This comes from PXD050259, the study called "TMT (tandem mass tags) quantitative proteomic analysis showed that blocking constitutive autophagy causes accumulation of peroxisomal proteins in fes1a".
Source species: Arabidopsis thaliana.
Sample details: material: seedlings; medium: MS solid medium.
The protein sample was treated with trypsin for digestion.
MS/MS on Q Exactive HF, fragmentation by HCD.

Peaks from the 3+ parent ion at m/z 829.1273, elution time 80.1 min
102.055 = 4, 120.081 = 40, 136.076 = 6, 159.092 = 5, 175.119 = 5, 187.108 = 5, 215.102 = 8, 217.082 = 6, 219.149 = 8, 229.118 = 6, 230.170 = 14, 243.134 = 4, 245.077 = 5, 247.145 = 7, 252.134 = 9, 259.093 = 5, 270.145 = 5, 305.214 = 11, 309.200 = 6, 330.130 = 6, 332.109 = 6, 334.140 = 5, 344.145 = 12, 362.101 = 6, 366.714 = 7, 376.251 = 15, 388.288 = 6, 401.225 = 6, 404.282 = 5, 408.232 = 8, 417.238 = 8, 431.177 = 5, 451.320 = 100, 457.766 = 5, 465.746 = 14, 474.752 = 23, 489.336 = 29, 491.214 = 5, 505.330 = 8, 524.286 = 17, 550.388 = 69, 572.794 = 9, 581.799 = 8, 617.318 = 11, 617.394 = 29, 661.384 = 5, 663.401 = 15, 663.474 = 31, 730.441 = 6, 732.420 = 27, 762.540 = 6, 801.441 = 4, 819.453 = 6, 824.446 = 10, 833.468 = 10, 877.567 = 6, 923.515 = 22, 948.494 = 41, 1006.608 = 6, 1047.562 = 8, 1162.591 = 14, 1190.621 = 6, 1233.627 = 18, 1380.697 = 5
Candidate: (tmtpro)-AIQDTDVDAFVEDVLVK(tmtpro) (prob. 0.99)
Calculated monoisotopic mass: 2484.3609 Da
Precursor mass error: -0.3 ppm
Explained intensity: 67%
Backbone bonds with an ion: 16 of 16
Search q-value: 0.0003
Precursor neutral mass: 2484.360 Da
Fragment annotation:
ion	m/z
imm E	102.055
imm F	120.081
internal DV-CO	187.108
internal DV	215.102
internal DT	217.082
internal FV-CO	219.149
internal VE	229.118
internal ED	245.077
internal FV	247.145
intact tag	305.214
internal DVD	330.130
internal DTD	332.109
internal DAF	334.140
internal VED	344.145
b1	376.251
internal DTDV	431.177
y1	451.320
b2	489.336
internal FVED	491.214
y2	550.388
b3	617.394
y3	663.474
b4	732.420
y4	762.540
b5	833.468
y5	877.567
b6	948.494
y6	1006.608
b7	1047.562
b8	1162.591
b9	1233.627
b10	1380.697